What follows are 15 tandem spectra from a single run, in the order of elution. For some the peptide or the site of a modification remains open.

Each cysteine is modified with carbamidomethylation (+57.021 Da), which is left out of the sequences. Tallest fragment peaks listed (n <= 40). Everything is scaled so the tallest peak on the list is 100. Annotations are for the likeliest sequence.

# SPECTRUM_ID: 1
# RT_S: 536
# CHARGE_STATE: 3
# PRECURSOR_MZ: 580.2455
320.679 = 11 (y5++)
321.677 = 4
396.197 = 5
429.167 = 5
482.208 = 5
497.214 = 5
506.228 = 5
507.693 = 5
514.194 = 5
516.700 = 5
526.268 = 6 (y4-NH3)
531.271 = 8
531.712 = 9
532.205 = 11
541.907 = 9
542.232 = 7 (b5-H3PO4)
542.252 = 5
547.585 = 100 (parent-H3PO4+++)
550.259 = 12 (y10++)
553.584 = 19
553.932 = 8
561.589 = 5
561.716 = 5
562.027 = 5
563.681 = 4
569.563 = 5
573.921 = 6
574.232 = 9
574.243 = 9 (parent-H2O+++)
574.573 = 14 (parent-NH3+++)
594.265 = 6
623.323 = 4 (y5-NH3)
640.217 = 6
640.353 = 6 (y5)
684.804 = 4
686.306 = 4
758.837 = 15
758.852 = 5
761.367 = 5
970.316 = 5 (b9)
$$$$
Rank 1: NRS[Phospho]SDGGSEEPPDRR [unlikely, 35%]; alternatively NRSS[Phospho]DGGSEEPPDRR [unlikely, 25%]; alternatively none of these [possible, 40%]
The fragments leave the site open.

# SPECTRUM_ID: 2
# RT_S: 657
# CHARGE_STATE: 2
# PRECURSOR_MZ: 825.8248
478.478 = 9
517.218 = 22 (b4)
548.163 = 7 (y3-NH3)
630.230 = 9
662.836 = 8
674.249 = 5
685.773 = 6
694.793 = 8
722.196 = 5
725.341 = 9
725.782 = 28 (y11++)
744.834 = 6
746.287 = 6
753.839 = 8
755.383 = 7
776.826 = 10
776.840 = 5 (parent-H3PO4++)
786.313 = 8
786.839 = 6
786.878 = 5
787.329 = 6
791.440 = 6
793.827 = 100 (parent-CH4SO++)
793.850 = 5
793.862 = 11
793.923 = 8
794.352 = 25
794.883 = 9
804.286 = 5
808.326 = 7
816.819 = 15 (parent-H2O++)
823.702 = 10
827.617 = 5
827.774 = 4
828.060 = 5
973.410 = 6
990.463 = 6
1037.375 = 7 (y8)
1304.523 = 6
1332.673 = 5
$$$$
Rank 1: AECRPAASENY[Phospho]M[Oxidation]R [possible, 60%]; alternatively AECRPAAS[Phospho]ENYM[Oxidation]R [unlikely, 30%]
The fragments leave the site open.
Source protein: General transcription factor IIF subunit 2 (GTF2F2, P13984) | Protein's organism: Homo sapiens

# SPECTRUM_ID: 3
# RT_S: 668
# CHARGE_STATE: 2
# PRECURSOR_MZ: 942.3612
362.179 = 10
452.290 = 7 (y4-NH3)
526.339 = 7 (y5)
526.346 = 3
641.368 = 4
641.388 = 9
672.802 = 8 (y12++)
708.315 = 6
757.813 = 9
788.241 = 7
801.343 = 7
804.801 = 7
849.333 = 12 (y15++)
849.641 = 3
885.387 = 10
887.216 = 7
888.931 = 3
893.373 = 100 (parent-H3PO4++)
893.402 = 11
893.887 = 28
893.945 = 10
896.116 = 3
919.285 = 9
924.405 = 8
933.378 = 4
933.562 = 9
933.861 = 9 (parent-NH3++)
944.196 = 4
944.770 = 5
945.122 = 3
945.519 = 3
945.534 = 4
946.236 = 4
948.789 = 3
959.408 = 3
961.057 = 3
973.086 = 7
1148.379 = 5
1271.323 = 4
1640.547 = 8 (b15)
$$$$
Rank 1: GEEGS[Phospho]DDDETENGPKPK [possible, 60%]; alternatively GEEGSDDDET[Phospho]ENGPKPK [unlikely, 30%]
The fragments leave the site open.
Source protein: RNA polymerase-associated protein CTR9 homolog (CTR9, Q6PD62) | Protein's organism: Homo sapiens

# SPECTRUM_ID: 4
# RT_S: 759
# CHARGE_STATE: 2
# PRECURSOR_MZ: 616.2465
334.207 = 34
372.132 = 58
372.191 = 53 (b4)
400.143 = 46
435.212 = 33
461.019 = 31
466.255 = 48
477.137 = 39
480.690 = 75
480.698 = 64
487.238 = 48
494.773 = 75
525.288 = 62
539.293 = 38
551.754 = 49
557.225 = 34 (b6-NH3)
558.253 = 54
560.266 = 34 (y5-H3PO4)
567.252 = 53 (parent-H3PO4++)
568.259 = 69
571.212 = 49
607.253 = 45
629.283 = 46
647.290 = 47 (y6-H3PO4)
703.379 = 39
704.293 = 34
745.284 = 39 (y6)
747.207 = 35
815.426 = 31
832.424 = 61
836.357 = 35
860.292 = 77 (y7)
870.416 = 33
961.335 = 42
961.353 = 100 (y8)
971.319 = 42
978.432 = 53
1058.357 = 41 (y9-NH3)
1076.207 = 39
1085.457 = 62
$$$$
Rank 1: GVNTDSGS[Phospho]VCR [likely, 75%]; alternatively GVNTDS[Phospho]GSVCR [unlikely, 15%]
The fragments leave the site open.
Source protein: Xaa-Pro dipeptidase (PEPD, P12955) | Protein's organism: Homo sapiens

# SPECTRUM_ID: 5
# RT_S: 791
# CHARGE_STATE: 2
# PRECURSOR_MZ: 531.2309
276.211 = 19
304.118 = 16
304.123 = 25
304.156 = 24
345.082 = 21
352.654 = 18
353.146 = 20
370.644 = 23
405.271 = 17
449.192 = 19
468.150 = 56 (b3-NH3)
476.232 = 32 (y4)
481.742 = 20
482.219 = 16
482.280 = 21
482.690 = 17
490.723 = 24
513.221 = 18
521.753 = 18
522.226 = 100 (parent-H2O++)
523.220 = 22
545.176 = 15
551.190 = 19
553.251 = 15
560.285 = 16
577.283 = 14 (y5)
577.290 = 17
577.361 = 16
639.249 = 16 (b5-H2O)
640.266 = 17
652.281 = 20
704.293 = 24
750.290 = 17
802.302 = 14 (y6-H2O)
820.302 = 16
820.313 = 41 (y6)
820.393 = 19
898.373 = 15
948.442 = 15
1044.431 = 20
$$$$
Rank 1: QIY[Phospho]TAEEK [probable, 90%]
Cleavages seen: 3 of 7 | Source protein: Structural maintenance of chromosomes protein 5 (SMC5, Q8IY18) | Protein's organism: Homo sapiens

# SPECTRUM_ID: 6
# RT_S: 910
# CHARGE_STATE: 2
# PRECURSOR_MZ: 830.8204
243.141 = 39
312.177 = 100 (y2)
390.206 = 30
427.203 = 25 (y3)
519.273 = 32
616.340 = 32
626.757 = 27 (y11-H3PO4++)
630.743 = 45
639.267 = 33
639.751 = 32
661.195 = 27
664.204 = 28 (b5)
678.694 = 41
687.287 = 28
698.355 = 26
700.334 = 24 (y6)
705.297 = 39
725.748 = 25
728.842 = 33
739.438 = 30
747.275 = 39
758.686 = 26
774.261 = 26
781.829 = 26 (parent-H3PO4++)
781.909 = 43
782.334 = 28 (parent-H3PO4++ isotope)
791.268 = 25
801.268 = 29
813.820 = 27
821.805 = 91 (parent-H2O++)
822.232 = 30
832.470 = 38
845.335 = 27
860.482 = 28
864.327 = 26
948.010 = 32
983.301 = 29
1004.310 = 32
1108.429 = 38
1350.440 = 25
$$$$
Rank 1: YFS[Phospho]ADHCSSVDHR [probable, 85%]; alternatively YFSADHCS[Phospho]SVDHR [unlikely, 5%]
The fragments leave the site open.
Cleavages seen: 4 of 12 | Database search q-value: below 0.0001 | Source protein: Zinc finger protein 318 (ZNF318, Q5VUA4) | Protein's organism: Homo sapiens

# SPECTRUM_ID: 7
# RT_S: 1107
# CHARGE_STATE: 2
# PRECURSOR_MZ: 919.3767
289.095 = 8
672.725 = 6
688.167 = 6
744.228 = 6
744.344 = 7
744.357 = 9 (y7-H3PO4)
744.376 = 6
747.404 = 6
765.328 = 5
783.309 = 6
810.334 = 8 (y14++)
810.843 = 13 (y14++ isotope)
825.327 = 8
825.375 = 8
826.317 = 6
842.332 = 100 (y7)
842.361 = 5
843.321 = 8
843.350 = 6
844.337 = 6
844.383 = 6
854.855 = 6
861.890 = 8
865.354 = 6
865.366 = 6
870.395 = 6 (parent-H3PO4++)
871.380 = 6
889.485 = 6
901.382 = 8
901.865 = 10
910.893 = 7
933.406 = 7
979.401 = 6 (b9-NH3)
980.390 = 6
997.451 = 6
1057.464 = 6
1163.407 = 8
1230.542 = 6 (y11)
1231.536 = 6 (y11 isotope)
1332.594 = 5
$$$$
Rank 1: MSQCTSSTIPSSS[Phospho]QEK [unlikely, 20%]; alternatively MSQCTSSTIPSS[Phospho]SQEK [unlikely, 20%]; alternatively MSQCTSSTIPS[Phospho]SSQEK [unlikely, 15%]; alternatively none of these [possible, 45%]
The fragments leave the site open.

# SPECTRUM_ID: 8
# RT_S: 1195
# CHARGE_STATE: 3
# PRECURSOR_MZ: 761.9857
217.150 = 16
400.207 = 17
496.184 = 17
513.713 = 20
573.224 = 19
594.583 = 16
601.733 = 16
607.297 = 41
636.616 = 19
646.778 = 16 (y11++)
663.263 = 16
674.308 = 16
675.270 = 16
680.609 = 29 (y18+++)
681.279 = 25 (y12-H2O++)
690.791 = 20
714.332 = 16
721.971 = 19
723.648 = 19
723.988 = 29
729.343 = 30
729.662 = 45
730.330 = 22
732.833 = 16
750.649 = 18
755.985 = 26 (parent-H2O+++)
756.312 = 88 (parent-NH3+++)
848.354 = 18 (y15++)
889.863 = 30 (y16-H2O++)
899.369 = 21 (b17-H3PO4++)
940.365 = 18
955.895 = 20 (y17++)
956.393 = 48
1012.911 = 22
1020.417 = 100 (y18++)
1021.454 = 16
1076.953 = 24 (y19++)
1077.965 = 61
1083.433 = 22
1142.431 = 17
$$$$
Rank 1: MLENTDNSSPSTEHS[Phospho]QGLEK [possible, 55%]; alternatively MLENTDNSSPS[Phospho]TEHSQGLEK [unlikely, 15%]; alternatively MLENTDNSS[Phospho]PSTEHSQGLEK [unlikely, 5%]; alternatively MLENTDNSSPST[Phospho]EHSQGLEK [unlikely, 5%]
The fragments leave the site open.
Source protein: Zinc finger CCCH-type antiviral protein 1-like (ZC3HAV1L, Q96H79) | Protein's organism: Homo sapiens

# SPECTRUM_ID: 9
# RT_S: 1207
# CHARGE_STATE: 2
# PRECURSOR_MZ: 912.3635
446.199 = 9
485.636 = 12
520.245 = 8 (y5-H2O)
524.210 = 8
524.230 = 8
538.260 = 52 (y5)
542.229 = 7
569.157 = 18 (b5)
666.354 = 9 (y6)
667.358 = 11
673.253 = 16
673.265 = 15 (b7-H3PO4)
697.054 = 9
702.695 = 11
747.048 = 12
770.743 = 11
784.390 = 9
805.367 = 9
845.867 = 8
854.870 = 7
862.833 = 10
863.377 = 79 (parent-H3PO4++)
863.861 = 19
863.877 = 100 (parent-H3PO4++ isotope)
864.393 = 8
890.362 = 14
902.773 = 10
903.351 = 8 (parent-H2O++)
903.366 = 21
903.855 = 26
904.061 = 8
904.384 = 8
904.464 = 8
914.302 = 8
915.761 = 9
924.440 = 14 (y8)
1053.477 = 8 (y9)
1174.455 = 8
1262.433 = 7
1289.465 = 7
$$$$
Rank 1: GTDS[Phospho]QAMEEEKPEGHV [possible, 60%]; alternatively GT[Phospho]DSQAMEEEKPEGHV [unlikely, 30%]
The fragments leave the site open.
Source protein: Peptidyl-prolyl cis-trans isomerase FKBP5 (FKBP5, Q13451) | Protein's organism: Homo sapiens

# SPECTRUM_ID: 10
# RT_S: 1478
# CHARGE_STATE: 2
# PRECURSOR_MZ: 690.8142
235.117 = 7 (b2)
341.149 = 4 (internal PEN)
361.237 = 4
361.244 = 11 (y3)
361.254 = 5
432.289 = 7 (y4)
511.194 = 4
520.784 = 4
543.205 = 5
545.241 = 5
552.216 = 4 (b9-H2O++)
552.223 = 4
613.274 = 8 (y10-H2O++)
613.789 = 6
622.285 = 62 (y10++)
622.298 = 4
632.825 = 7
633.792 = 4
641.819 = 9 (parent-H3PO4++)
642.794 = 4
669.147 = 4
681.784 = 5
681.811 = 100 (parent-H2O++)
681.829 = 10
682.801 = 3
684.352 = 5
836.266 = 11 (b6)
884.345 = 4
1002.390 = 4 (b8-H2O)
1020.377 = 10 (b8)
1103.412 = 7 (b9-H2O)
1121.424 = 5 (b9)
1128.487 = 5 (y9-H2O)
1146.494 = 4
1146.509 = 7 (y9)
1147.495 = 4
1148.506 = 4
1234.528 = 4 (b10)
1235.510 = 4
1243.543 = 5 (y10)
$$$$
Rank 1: HPENY[Phospho]DLATLK [confident, 99%]
Cleavages seen: 7 of 10 | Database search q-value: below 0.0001

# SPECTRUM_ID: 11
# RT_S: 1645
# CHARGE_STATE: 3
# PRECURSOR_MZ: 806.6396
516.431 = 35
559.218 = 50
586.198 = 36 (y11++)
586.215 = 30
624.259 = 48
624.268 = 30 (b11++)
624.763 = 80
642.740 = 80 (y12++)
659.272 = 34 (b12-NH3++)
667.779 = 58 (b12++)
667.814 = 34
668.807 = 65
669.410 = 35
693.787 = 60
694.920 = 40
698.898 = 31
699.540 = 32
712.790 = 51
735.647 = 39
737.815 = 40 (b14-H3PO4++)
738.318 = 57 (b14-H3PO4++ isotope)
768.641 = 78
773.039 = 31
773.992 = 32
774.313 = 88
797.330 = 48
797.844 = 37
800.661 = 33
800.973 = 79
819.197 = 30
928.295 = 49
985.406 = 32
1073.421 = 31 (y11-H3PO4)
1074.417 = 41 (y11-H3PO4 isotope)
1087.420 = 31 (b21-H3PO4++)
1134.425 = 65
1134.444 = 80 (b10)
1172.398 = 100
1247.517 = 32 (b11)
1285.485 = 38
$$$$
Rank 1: RDDIEDGDSMISS[Phospho]ATS[Phospho]DTGSAK [unlikely, 15%]; alternatively RDDIEDGDSMISSAT[Phospho]S[Phospho]DTGSAK [unlikely, 10%]; alternatively RDDIEDGDSMISS[Phospho]AT[Phospho]SDTGSAK [unlikely, 5%]; alternatively RDDIEDGDSMISSATS[Phospho]DTGS[Phospho]AK [unlikely, 5%]; alternatively none of these [likely, 65%]
The fragments leave the site open.

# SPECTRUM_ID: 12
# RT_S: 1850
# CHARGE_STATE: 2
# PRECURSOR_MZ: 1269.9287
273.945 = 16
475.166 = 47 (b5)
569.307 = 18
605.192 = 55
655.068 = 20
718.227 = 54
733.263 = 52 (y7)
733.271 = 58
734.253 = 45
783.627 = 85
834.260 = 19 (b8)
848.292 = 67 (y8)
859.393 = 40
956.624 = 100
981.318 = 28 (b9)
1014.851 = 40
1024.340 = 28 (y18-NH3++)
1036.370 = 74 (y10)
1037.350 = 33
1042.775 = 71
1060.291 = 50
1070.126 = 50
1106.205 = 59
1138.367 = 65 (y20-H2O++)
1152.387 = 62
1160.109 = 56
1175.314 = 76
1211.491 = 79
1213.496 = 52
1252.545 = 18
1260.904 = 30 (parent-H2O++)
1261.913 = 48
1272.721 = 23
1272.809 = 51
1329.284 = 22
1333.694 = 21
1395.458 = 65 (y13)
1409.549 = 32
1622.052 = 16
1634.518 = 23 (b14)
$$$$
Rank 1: GGMNDDEDFYDEDMGDGGGGSY[Phospho]R [probable, 90%]
Cleavages seen: 8 of 22 | Source protein: Zinc finger CCCH domain-containing protein 4 (ZC3H4, Q9UPT8) | Protein's organism: Homo sapiens

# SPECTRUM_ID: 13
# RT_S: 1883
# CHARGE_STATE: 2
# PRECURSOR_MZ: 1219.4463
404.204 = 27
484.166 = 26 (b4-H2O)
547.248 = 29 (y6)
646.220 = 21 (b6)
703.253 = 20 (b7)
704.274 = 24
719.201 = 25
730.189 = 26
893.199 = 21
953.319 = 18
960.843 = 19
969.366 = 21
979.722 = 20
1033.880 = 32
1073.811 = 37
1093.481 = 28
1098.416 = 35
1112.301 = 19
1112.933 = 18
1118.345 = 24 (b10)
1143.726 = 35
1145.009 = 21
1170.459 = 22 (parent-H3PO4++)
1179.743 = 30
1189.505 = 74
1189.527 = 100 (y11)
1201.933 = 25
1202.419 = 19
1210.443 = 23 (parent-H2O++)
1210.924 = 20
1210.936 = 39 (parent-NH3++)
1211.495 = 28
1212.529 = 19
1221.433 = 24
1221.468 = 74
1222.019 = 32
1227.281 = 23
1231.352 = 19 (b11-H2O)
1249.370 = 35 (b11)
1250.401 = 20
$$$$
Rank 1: EDQEGSGGDY[Phospho]MPMNNWGSGNGR [possible, 60%]; alternatively none of these [possible, 40%]

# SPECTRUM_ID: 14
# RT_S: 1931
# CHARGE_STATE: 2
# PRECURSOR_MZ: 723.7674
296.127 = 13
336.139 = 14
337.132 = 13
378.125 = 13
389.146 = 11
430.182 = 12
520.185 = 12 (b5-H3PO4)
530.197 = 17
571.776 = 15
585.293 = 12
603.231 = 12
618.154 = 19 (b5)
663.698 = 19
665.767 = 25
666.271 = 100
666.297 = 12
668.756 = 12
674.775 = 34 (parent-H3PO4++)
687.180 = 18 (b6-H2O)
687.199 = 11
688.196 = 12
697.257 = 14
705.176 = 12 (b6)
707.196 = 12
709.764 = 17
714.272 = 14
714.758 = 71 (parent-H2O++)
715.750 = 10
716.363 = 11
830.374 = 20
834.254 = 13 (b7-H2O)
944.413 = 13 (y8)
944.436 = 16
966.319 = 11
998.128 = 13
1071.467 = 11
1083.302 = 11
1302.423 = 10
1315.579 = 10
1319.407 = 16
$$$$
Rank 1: [Gln->pyro-Glu]-QHS[Phospho]SDSFDDAFK [possible, 55%]; alternatively [Gln->pyro-Glu]-QHSS[Phospho]DSFDDAFK [unlikely, 35%]
The fragments leave the site open.
Source protein: Cap-specific mRNA (nucleoside-2'-O-)-methyltransferase 1 (CMTR1, Q8N1G2) | Protein's organism: Homo sapiens

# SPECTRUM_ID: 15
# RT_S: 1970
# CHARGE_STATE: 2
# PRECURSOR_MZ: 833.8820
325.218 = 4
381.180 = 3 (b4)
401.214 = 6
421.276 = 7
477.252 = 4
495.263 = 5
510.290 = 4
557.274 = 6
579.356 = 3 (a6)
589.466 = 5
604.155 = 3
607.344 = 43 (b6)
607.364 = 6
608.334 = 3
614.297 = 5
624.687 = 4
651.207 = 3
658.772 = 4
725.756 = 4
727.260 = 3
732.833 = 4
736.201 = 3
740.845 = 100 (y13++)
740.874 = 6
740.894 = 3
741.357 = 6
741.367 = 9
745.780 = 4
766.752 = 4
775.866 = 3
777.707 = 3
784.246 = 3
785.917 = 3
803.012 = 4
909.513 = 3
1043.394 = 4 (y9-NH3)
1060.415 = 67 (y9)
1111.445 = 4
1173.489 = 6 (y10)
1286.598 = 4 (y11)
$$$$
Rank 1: DAPPLLPSDTGQGY[Phospho]R [likely, 80%]; alternatively DAPPLLPS[Phospho]DTGQGYR [unlikely, 5%]; alternatively none of these [unlikely, 15%]
The fragments leave the site open.
Source protein: DNA methyltransferase 1-associated protein 1 (DMAP1, Q9NPF5) | Protein's organism: Homo sapiens

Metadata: Sampled organism(s): Homo sapiens. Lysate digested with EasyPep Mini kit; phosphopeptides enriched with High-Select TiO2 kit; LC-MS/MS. Recorded for this sample: strain: HEK293T; material: cell lysate; extract: TiO2 phosphopeptide enrichment. The enzyme used for digestion was trypsin.